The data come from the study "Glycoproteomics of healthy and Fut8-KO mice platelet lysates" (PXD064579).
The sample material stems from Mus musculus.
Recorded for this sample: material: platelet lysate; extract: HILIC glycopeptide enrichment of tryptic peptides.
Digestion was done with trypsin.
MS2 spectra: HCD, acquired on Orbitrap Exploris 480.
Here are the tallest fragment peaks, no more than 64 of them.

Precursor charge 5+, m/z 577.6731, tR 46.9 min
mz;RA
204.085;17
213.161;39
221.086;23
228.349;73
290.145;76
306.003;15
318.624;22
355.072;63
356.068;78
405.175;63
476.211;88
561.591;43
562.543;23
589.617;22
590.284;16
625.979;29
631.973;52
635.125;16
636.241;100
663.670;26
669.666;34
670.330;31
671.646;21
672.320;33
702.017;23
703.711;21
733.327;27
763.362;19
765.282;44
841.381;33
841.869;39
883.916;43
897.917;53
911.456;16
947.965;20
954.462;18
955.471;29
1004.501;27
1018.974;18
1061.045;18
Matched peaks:
b2: 213.161
y2: 290.145
y5²⁺: 318.624
y3: 405.175
y4: 476.211
b16³⁺: 631.973
y5: 636.241
b17³⁺: 669.666
y6: 765.282
Peptide call: LVTDLTKVHKEC(+57.02)C(+57.02)HGDLLEC(+57.02)ADDR, probability 0.90
Formula: C118H194N36O42S3
Error: -0.8 ppm
Matched intensity: 36%
Backbone bonds with an ion: 8 of 23
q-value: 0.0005
Species: Bos taurus
Observed mass: 2883.329 Da